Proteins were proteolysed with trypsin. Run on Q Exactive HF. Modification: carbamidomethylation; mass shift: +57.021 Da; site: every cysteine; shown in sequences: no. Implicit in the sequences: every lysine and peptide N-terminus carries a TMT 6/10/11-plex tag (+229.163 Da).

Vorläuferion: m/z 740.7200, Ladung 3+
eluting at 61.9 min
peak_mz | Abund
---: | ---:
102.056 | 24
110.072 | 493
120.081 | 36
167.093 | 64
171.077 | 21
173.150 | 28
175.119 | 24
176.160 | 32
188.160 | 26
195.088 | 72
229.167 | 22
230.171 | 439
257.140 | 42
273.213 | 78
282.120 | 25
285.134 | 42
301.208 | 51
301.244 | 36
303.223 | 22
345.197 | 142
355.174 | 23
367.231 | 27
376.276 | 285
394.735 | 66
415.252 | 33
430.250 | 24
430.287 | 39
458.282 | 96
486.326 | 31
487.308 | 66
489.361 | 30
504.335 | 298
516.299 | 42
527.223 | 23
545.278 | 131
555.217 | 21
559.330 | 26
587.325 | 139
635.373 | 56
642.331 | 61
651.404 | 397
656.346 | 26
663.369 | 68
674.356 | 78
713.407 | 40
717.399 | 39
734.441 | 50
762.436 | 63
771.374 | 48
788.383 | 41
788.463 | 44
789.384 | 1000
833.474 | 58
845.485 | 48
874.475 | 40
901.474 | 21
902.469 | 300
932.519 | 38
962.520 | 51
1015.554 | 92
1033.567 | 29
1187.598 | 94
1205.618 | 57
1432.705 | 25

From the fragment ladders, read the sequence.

Converting the precursor at m/z 740.7200 (3+) to neutral mass gives 2219.138 Da.

The y series goes from the C-terminus, and its starting value is water plus a proton (19.018):
y1 376.276: +357.258 = K(+229.16)
y2 504.335: +128.059 = Q
y3 651.404: +147.069 = F
y4 788.463: +137.059 = H
y5 845.485: +57.022 = G
y6 932.519: +87.034 = S
y7 1033.567: +101.048 = T
y9 1205.618: +172.051 = tentatively D + G, order unknown
Whole peptide (MH+) minus the last y ion: 1014.53 = an unresolved gap

The b series goes from the N-terminus, and its starting value is a proton (1.007):
b1 345.197: +344.190 = D with the terminal +229.16
b2 458.282: +113.085 = L/I
b3 587.325: +129.043 = E
b4 674.356: +87.031 = S
b5 789.384: +115.028 = D
b6 902.469: +113.085 = L/I
b7 1015.554: +113.085 = L/I
b9 1187.598: +172.044 = tentatively D + G, order unknown
b? 1432.705: +245.107 = an unresolved gap

Result: DLESDLL(172.044 Da)TSGHFQK, incomplete where a mass is shown. Any L could be I.

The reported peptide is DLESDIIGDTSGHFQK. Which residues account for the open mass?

172.044 = GD (calculated 172.048)
Calculated mass 2219.148 Da; observed 2219.138 Da.

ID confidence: probable
Peak identities: y1 at 376.276; y2 at 504.335; y3 at 651.404; y4 at 788.463; y4++ at 394.735; y5 at 845.485; y6 at 932.519; y7 at 1033.567; y9 at 1205.618; b1 at 345.197; b2 at 458.282; b3 at 587.325; b4 at 674.356; b5 at 789.384; b6 at 902.469; b7 at 1015.554; b9 at 1187.598; b12 at 1432.705; y2-H2O at 486.326; y2-NH3 at 487.308; b4-H2O at 656.346; b5-H2O at 771.374; a2 at 430.287; a3 at 559.330; a6 at 874.475; int(GH-CO) at 167.093; int(GH) at 195.088; int(HF-CO) at 257.140; int(SGH) at 282.120; int(HF) at 285.134; imm. E at 102.056; imm. H at 110.072; imm. F at 120.081; cleaved tag at 230.171